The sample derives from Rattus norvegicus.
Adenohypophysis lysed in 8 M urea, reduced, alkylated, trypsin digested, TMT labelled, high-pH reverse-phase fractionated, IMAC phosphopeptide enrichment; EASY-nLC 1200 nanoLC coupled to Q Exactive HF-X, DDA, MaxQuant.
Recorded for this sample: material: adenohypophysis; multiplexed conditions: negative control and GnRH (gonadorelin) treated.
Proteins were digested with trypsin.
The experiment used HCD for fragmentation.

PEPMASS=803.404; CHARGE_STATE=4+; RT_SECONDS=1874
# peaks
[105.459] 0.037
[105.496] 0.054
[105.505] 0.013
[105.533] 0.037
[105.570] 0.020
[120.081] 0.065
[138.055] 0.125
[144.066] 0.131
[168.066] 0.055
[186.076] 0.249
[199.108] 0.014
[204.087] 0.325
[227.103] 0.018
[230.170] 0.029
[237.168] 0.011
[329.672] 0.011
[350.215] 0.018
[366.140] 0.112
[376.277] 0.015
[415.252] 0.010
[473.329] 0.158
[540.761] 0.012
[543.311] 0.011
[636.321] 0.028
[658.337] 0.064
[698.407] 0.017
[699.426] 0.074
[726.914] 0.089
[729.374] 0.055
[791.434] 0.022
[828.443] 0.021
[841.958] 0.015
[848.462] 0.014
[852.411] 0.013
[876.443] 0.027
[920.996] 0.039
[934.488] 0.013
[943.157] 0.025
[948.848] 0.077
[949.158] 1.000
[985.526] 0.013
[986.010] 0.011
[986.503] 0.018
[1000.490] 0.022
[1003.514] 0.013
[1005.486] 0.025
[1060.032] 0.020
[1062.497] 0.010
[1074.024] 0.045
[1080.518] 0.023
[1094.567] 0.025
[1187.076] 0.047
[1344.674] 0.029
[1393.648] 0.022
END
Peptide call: [TMT6plex]-GQQDAFEGTTEGPRPQAFPEPK[TMT6plex] with O-linked sugar of composition HexNAc1Hex1 (+365.132 Da) (unlocalised) 0.90
Annotated peaks: 376.28 y1, 473.33 y2, 237.17 y2++, 699.43 y4, 350.22 y4++, 698.41 y10++, 726.91 y11++, 791.43 y12++, 841.96 y13++, 921.00 y15++, 1094.57 y18++, 415.25 b2, 543.31 b3, 658.34 b4, 729.37 b5, 876.44 b6, 1005.49 b7, 1393.65 b11, 852.41 b14++, 1000.49 b17++, 1074.02 b18++, 1187.08 b20++, 138.06 oxonium HexNAc fragment, 144.07 oxonium HexNAc fragment, 168.07 oxonium HexNAc-2H2O, 186.08 oxonium HexNAc-H2O, 204.09 oxonium HexNAc, 366.14 oxonium HexHexNAc, 949.16 Y0+++, 199.11 int PE-CO, 227.10 int PE, 120.08 F immonium, 230.17 tag ion